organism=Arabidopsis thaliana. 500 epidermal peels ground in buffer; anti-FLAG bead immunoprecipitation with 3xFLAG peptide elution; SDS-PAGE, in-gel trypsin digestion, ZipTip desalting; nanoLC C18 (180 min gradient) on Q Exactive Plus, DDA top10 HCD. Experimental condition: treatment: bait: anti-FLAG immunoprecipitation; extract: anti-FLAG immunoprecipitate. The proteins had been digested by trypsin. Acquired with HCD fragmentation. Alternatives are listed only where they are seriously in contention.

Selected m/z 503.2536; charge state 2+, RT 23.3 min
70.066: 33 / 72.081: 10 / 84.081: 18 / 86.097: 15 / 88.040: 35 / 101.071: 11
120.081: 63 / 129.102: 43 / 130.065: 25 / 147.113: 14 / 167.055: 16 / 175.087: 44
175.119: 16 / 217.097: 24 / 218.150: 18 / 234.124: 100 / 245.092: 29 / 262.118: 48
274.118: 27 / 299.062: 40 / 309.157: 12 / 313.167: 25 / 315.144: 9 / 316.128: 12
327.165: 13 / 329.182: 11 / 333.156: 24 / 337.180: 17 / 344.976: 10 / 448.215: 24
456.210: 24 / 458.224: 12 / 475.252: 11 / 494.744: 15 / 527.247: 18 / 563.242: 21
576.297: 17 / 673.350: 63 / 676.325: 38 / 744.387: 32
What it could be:
1. NFAPTQEAK	confident
Mods: none | Elemental formula: C44H68N12O15 | Precursor mass error: -0.1 ppm | Intensity explained: 64% | Backbone bonds with an ion: 6 of 8 | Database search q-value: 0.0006 | Observed mass: 1004.493 Da | Peptide ends: one end was not made by the enzyme | Residues whose order the peaks leave open: N1-F2, Q6-E7
Ions assigned:
70.066: 33 (P immonium) / 72.081: 10 (?) / 84.081: 18 (K-NH3 immonium) / 86.097: 15 (?) / 88.040: 35 (?) / 101.071: 11 (Q immonium)
120.081: 63 (F immonium) / 129.102: 43 (y1-H2O) / 130.065: 25 (?) / 147.113: 14 (y1) / 167.055: 16 (?) / 175.087: 44 (?)
175.119: 16 (?) / 217.097: 24 (?) / 218.150: 18 (y2) / 234.124: 100 (a2) / 245.092: 29 (b2-NH3) / 262.118: 48 (b2)
274.118: 27 (?) / 299.062: 40 (?) / 309.157: 12 (int PTQ-H2O) / 313.167: 25 (?) / 315.144: 9 (b3-H2O) / 316.128: 12 (b3-NH3)
327.165: 13 (int PTQ) / 329.182: 11 (y3-H2O) / 333.156: 24 (b3) / 337.180: 17 (y6++) / 344.976: 10 (?) / 448.215: 24 (?)
456.210: 24 (int PTQE) / 458.224: 12 (y4-NH3) / 475.252: 11 (y4) / 494.744: 15 (precursor-NH3++) / 527.247: 18 (int PTQEA) / 563.242: 21 (?)
576.297: 17 (y5) / 673.350: 63 (y6) / 676.325: 38 (?) / 744.387: 32 (y7)